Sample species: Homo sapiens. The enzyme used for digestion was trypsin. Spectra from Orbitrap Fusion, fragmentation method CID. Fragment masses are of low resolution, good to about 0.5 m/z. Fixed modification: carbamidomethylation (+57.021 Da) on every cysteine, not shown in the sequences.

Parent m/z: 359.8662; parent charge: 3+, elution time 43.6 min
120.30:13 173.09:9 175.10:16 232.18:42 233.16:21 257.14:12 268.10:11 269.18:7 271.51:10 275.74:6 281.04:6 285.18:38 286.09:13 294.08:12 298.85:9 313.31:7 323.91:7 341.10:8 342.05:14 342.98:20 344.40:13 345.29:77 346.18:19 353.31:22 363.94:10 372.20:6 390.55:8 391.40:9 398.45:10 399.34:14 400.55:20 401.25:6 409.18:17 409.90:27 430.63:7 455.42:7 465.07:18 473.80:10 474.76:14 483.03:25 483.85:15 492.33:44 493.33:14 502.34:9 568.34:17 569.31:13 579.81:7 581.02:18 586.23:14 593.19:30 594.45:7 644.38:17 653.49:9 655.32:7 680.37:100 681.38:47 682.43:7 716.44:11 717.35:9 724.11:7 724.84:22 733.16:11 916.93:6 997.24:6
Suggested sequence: IFHSTFIGR (firm)
Formula: C51H76N14O12
Calculated monoisotopic mass: 1076.5767 Da
Matched intensity: 43%
Taxon: Homo sapiens
Measured neutral mass: 1076.577 Da
Peptide ends: one end was not made by the enzyme
What each peak is: [(173.09, "y3++"), (175.10, "y1"), (232.18, "y2"), (345.29, "y3"), (409.18, "y7++"), (473.80, "y8-H2O++"), (483.03, "y8++"), (492.33, "y4"), (493.33, "y4 isotope"), (568.34, "b5-H2O"), (586.23, "b5"), (593.19, "y5"), (680.37, "y6"), (681.38, "y6 isotope")]